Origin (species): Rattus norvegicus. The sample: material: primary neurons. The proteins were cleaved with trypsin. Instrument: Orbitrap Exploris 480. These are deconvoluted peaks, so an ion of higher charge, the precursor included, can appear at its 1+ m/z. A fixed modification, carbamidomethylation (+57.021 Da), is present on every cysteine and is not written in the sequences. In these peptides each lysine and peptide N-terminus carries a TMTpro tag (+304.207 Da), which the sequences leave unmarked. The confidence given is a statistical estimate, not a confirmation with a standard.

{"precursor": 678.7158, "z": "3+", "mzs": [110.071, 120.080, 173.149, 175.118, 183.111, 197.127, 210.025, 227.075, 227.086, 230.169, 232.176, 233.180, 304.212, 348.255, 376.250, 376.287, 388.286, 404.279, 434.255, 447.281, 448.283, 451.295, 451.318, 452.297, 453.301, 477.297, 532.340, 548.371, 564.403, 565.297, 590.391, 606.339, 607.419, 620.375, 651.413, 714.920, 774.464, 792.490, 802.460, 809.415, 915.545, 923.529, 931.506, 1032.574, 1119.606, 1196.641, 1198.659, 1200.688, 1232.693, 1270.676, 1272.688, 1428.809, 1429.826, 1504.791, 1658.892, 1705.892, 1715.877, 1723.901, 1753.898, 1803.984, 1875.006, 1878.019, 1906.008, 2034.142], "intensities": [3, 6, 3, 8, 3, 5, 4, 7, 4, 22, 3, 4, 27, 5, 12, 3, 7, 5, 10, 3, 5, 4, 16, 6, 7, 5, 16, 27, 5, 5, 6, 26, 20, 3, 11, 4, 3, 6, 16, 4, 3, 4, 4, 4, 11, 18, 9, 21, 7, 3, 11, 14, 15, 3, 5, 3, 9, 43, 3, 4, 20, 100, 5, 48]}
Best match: ATEPVISFYDKR (confidence 90%)
Mods: only the fixed ones
Formula: C81[13C]14H150N18[15N]4O26
Theoretical neutral mass: 2033.1443 Da
Backbone bonds with an ion: 8 of 11
Measured neutral mass: 2033.126 Da
Residues whose order the peaks leave open: P4-V5, F8-D10
Identified fragments:
ion	m/z
imm(F)	120.080
y1	175.118
y2^2+	304.212
a1	348.255
b1	376.250
y4-18^2+	434.255
b2	477.297
y2-17	590.391
b3	606.339
y2	607.419
a5	774.464
b5	802.460
b6	915.545
y5	1032.574
y6	1119.606
y7	1232.693
y9	1428.809
y11	1658.892
parent	2034.142